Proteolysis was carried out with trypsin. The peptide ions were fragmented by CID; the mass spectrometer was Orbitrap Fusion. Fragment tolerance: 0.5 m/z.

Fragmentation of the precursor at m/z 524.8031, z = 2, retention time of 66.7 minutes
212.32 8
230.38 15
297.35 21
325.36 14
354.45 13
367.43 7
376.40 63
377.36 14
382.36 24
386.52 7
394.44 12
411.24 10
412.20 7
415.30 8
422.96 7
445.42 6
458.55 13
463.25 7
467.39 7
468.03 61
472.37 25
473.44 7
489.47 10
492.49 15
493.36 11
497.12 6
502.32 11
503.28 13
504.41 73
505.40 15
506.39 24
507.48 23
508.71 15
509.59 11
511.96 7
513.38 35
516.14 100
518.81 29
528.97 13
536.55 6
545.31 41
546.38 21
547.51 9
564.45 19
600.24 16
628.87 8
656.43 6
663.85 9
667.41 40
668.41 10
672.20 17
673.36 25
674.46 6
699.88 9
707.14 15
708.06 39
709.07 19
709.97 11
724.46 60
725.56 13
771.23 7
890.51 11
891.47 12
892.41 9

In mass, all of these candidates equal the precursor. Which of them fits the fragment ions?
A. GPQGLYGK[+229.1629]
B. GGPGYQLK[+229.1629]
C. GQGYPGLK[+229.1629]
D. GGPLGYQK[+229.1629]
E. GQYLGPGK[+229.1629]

Answer: D
b and y ions matched: 3 for A, 5 for B, 5 for C, 10 for D and 3 for E.

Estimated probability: 99%
Ion assignments:
376.40: y1+
377.36: y1+ 13C
382.36: b5+
468.03: y6++
504.41: y2+
505.40: y2+ 13C
516.14: precursor-H2O++
545.31: b6+
656.43: b7-NH3+
667.41: y3+
668.41: y3+ 13C
673.36: b7+
674.46: b7+ 13C
724.46: y4+
725.56: y4+ 13C